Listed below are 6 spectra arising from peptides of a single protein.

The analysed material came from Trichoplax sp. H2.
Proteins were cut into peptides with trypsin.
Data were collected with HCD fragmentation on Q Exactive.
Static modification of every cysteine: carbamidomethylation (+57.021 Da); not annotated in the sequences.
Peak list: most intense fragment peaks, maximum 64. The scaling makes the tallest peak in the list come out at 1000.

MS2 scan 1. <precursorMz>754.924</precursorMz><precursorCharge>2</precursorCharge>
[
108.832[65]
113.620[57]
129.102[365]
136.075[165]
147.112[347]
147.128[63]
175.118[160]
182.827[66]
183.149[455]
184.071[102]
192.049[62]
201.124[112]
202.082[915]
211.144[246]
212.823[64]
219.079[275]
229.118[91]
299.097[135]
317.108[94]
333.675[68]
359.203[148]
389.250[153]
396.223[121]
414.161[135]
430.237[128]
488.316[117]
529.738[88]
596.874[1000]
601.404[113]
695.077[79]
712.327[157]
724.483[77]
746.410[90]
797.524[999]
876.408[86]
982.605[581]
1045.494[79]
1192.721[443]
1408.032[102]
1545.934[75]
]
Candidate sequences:
* NSDPIGQPVIVNKK [almost certain, 99%]
Matched peaks: 147.112: y(1) +K, 389.250: y(3) +NK, 488.316: y(4) +V, 601.404: y(5) +I, 797.524: y(7) +PV, 982.605: y(9) +GQ, 596.874: y(11)^2 +PI, 202.082: b(2) +NS, 317.108: b(3) +D, 414.161: b(4) +P, 712.327: b(7) +IGQ, 129.102: y(1)-18, 184.071: b(2)-18, 299.097: b(3)-18, 746.410: precursor-17^2, 183.149: int PI-28, 211.144: int PI, 396.223: int PIGQ

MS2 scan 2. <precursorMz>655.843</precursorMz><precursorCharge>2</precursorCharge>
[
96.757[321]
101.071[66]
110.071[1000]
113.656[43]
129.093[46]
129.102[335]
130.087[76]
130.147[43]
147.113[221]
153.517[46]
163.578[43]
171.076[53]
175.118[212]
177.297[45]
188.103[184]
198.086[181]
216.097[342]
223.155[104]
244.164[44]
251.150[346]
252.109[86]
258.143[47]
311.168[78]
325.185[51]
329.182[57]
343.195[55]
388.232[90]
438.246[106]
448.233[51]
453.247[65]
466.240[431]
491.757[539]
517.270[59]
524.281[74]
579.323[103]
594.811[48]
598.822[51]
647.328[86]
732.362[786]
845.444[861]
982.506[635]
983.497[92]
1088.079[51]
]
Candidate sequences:
* NTLHISQENVR [almost certain, 99%]
Matched peaks: 175.118: y(1) +R, 388.232: y(3) +NV, 517.270: y(4) +E, 732.362: y(6) +SQ, 845.444: y(7) +I, 982.506: y(8) +H, 491.757: y(8)^2, 598.822: y(10)^2 +TL, 216.097: b(2) +NT, 329.182: b(3) +L, 466.240: b(4) +H, 579.323: b(5) +I, 198.086: b(2)-18, 311.168: b(3)-18, 448.233: b(4)-18, 188.103: a(2), 438.246: a(4), 647.328: precursor-17^2, 223.155: int LH-28, 251.150: int LH, 101.071: immonium Q, 110.071: immonium H

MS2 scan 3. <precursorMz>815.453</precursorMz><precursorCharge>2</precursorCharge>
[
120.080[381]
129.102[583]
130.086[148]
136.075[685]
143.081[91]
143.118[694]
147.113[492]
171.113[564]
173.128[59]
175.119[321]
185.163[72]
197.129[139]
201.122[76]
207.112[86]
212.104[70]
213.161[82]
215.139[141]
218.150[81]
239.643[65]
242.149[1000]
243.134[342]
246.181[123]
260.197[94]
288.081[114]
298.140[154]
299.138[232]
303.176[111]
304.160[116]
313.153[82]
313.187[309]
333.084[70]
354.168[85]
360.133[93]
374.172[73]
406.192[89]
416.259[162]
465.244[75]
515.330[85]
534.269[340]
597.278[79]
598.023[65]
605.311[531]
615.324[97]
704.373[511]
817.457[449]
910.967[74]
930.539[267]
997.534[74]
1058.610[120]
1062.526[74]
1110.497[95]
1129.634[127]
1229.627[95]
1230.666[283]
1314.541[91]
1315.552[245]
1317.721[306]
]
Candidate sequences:
* AVAASTAQLLVACQVK [almost certain, 99%]
Matched peaks: 147.113: y(1) +K, 246.181: y(2) +V, 534.269: y(4) +CQ, 605.311: y(5) +A, 704.373: y(6) +V, 817.457: y(7) +L, 930.539: y(8) +L, 1058.610: y(9) +Q, 1129.634: y(10) +A, 1230.666: y(11) +T, 1317.721: y(12) +S, 171.113: b(2) +AV, 242.149: b(3) +A, 313.187: b(4) +A, 129.102: y(1)-18, 130.086: y(1)-17, 143.118: a(2), 143.081: int AA, 185.163: int LV-28, 213.161: int LV, 360.133: int ACQ

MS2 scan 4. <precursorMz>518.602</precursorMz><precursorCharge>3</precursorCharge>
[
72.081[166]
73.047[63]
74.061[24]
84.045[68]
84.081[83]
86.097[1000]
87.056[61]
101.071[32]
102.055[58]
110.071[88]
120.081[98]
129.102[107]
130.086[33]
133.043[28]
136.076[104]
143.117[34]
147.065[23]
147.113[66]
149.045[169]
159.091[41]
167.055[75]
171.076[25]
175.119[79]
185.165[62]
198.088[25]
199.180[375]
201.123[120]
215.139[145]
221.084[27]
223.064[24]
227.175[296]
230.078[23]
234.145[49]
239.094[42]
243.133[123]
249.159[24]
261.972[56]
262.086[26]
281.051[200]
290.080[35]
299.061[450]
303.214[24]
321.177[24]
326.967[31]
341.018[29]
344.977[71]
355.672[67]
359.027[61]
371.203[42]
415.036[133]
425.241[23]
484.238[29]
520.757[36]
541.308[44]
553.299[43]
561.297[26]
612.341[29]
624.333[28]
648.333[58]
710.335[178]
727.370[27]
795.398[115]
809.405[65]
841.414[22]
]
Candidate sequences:
* QSLLEAANDAGIHSK [almost certain, 99%]
Matched peaks: 147.113: y(1) +K, 74.061: y(1)^2, 234.145: y(2) +S, 371.203: y(3) +H, 541.308: y(5) +GI, 612.341: y(6) +A, 727.370: y(7) +D, 841.414: y(8) +N, 129.102: y(1)-18, 130.086: y(1)-17, 355.672: y(7)-17^2, 198.088: b(2)-18, 425.241: b(4)-17, 553.299: b(5)-18, 624.333: b(6)-18, 809.405: b(8)-18, 101.071: a(1), 84.045: immonium E-18, 84.081: immonium K-17, 86.097: immonium L/I, 87.056: immonium N, 102.055: immonium E, 110.071: immonium H

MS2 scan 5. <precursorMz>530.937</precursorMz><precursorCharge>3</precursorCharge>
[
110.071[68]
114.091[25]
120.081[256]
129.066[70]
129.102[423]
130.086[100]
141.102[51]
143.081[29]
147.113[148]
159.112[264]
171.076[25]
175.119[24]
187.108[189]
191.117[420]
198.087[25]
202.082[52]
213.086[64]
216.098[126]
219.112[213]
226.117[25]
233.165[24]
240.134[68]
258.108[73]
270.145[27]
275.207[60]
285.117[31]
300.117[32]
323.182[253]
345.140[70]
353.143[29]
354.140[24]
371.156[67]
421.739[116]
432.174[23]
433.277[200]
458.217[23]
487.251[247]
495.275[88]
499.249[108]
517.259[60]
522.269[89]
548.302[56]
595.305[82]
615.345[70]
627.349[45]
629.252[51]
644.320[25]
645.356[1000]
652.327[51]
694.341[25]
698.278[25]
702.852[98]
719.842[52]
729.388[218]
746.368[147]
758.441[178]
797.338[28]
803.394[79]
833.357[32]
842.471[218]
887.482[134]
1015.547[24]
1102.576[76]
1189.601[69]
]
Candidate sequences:
* VSTNSSQELPDSAKK [almost certain, 99%]
Matched peaks: 147.113: y(1) +K, 275.207: y(2) +K, 433.277: y(4) +SA, 548.302: y(5) +D, 645.356: y(6) +P, 323.182: y(6)^2, 758.441: y(7) +L, 887.482: y(8) +E, 1015.547: y(9) +Q, 1102.576: y(10) +S, 1189.601: y(11) +S, 595.305: y(11)^2, 652.327: y(12)^2 +N, 702.852: y(13)^2 +T, 746.368: y(14)^2 +S, 187.108: b(2) +VS, 833.357: b(8), 129.102: y(1)-18, 130.086: y(1)-17, 627.349: y(6)-18, 694.341: y(13)-17^2, 270.145: b(3)-18, 159.112: a(2), 198.087: int TN-18, 202.082: int NS, 213.086: int PD, 216.098: int TN, 258.108: int QE, 300.117: int PDS, 345.140: int SQE, 371.156: int PDSA, 432.174: int SSQE, 499.249: int PDSAK

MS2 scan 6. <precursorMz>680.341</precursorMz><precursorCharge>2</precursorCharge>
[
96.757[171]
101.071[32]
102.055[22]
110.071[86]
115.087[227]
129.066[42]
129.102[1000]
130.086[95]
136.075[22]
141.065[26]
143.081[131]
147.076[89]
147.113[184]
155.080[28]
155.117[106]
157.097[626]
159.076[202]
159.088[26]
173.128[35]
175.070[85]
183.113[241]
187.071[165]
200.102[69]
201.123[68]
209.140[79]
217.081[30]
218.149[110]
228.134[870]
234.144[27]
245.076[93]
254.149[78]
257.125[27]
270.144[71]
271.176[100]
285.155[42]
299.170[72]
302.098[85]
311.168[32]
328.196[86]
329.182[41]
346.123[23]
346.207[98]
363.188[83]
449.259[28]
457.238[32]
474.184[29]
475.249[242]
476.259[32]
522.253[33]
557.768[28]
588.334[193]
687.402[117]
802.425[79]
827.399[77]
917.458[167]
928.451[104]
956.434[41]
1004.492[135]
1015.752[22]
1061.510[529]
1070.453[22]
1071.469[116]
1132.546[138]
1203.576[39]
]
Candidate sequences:
* GVAAGSDDVIEQAK [almost certain, 99%]
Matched peaks: 147.113: y(1) +K, 218.149: y(2) +A, 346.207: y(3) +Q, 475.249: y(4) +E, 588.334: y(5) +I, 687.402: y(6) +V, 802.425: y(7) +D, 917.458: y(8) +D, 1004.492: y(9) +S, 1061.510: y(10) +G, 1132.546: y(11) +A, 1203.576: y(12) +A, 157.097: b(2) +GV, 228.134: b(3) +A, 299.170: b(4) +A, 130.086: y(1)-17, 201.123: y(2)-17, 328.196: y(3)-18, 329.182: y(3)-17, 457.238: y(4)-18, 522.253: y(10)-18^2, 557.768: y(11)-18^2, 129.102: a(2), 271.176: a(4), 115.087: int AA-28, 129.066: int AG, 143.081: int AA, 200.102: int QA, 101.071: immonium Q, 102.055: immonium E

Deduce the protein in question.
FERM domain-containing protein (TRIADDRAFT_19795, B3RHY4, Trichoplax adhaerens).